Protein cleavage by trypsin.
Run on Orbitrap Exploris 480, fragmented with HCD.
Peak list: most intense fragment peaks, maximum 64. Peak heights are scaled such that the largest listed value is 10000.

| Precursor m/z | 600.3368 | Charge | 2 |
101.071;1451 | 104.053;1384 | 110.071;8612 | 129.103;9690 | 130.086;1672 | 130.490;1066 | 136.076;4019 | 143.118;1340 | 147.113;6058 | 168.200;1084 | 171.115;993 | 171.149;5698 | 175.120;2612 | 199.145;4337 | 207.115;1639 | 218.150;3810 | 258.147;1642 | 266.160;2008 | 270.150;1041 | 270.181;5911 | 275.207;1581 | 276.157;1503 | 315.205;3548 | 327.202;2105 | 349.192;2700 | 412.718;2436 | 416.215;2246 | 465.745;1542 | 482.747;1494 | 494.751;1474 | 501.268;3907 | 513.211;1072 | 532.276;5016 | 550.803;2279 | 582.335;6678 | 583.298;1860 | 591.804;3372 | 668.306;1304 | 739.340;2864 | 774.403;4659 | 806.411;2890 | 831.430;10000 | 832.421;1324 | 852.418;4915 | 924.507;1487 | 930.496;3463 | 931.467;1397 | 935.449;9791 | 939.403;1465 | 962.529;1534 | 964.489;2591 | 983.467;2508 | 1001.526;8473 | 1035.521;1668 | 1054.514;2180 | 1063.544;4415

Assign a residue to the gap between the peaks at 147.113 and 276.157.
The match is glutamate (E): gap 129.044, residue mass 129.043.

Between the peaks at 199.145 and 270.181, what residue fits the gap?
The spacing comes out at 71.036. That corresponds to alanine (A), residue mass 71.037.

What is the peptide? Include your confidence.
#1 VVAVGPGTKDEK, 0.99

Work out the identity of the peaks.
147.113: y1 +K | 276.157: y2 +E | 774.403: y7 | 831.430: y8 +G | 416.215: y8++ | 930.496: y9 +V | 465.745: y9++ | 1001.526: y10 +A | 501.268: y10++ | 550.803: y11++ +V | 199.145: b2 +VV | 270.181: b3 +A | 924.507: b10 | 129.103: y1-H2O | 130.086: y1-NH3 | 258.147: y2-H2O | 171.149: a2 | 327.202: int VAVG

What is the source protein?
Co-chaperonin GroES (groES, F0RCC4, Cellulophaga lytica), residues 43 to 54.